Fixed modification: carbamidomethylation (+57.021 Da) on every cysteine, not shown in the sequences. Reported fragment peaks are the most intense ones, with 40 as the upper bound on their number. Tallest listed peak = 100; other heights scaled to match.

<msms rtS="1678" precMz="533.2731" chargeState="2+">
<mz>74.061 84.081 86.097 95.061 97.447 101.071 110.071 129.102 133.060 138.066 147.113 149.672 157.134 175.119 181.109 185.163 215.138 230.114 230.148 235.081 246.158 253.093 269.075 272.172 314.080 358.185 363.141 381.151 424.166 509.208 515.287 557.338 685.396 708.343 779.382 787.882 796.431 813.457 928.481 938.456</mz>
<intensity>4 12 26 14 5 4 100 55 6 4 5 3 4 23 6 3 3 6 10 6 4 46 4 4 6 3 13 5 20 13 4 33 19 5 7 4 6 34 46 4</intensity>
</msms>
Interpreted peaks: 175.119 = y(1)+ +R | 557.338 = y(5)+ | 685.396 = y(6)+ +Q | 813.457 = y(7)+ +Q | 928.481 = y(8)+ +D | 253.093 = b(2)+ +HD | 381.151 = b(3)+ +Q | 509.208 = b(4)+ +Q | 796.431 = y(7)-NH3+ | 235.081 = b(2)-H2O+ | 363.141 = b(3)-H2O+ | 215.138 = int. IT | 74.061 = immonium T | 86.097 = immonium L/I | 101.071 = immonium Q | 110.071 = immonium H
Hits:
1. HDQQPAITR 99%
PTMs: none | Formula: C44H72N16O15 | Monoisotopic mass: 1064.5363 Da | Precursor error: -4.4 ppm | Bond coverage: 5 of 8 | Measured neutral mass: 1064.532 Da

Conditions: Sample source (organism): Mus musculus. Sample details: material: whole brain lysate immunoprecipitate; treatment: anti-Gαo IP, GDP; dose: 100 µM nucleotide; extract: gel plug in-gel tryptic digest. Digestion protease: trypsin. Instrument: Q Exactive Plus; fragmentation: HCD.